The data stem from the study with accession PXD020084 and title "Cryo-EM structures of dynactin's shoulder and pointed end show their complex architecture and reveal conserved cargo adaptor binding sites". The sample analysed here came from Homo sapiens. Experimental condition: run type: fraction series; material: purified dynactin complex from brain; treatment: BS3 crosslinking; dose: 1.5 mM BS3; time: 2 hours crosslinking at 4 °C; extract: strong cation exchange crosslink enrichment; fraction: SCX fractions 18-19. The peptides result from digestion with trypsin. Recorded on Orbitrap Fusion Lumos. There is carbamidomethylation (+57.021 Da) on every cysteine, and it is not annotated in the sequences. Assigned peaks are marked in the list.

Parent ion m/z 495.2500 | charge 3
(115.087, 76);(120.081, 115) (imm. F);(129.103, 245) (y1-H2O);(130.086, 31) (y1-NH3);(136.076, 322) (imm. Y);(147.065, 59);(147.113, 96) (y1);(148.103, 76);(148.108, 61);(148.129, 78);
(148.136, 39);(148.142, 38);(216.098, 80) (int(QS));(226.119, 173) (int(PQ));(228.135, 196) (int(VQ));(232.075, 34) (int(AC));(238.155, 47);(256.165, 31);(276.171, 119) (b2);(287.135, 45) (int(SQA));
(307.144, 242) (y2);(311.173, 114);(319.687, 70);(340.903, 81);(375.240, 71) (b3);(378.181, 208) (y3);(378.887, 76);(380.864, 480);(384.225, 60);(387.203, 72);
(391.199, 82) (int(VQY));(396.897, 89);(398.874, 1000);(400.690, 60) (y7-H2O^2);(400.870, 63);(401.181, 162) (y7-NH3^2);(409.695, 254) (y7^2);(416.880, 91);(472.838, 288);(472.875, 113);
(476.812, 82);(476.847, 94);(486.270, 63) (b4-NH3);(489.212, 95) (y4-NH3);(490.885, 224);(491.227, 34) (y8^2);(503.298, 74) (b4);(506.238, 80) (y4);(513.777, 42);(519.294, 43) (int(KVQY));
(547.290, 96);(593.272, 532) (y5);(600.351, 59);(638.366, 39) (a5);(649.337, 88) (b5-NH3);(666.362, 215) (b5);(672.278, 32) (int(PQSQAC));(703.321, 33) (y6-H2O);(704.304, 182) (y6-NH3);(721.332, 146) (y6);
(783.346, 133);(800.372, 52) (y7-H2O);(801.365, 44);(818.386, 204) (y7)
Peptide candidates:
* FKVQYPQSQACK (prob. 0.99)
PTMs: only the fixed ones; Molecular formula: C66H102N18O19S; Precursor error: -0.5 ppm; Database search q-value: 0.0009; Precursor neutral mass: 1482.728 Da